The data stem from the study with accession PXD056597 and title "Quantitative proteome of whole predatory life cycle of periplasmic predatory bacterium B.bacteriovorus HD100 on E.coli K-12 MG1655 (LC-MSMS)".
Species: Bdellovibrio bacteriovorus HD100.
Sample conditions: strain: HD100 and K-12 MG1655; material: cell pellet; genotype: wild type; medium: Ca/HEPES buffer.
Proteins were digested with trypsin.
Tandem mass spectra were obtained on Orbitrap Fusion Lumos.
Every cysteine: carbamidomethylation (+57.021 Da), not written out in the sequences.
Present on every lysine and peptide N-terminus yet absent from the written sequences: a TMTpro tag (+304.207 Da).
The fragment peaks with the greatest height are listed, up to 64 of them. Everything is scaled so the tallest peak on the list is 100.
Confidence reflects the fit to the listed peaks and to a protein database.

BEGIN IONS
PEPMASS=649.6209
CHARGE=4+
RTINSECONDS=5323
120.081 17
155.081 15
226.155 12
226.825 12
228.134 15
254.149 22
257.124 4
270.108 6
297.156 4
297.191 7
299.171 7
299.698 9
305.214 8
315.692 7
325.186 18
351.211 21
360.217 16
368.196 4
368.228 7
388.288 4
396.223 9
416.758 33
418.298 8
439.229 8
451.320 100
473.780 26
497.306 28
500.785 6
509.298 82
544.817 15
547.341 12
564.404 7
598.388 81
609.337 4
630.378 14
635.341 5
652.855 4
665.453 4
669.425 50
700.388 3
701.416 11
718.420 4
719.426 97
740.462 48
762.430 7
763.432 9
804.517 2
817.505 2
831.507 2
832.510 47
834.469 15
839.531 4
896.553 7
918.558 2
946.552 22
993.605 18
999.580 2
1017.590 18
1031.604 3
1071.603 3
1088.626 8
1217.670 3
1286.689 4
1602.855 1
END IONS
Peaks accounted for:
- 451.320: y1
- 598.388: y2
- 299.698: y2^2
- 669.425: y3
- 740.462: y4
- 839.531: y5
- 896.553: y6
- 993.605: y7
- 497.306: y7^2
- 418.298: b1
- 547.341: b2
- 719.426: b4
- 832.510: b5
- 946.552: b6
- 1017.590: b7
- 1088.626: b8
- 1217.670: b9
- 1602.855: b14
- 630.378: b3-18
- 701.416: b4-18
- 999.580: b7-18
- 1071.603: b8-17
- 1286.689: b10-18
- 804.517: a5
- 918.558: a6
- 155.081: int(PG)
- 228.134: int(LN)
- 254.149: int(PGV)
- 257.124: int(NAA)
- 299.171: int(ALN)
- 325.186: int(APGV)
- 396.223: int(PGVAA)
- 120.081: imm. F
- 305.214: tag ion
Possible identities:
1) LETALNAAESLGGAPGVAAFK (confidence 99%)
Modified residues: only the fixed ones; Calculated monoisotopic mass: 2594.4565 Da; Precursor error: -0.8 ppm; Protein's organism: Bdellovibrio bacteriovorus; Order not shown by the fragments: T3-A4, S10-A14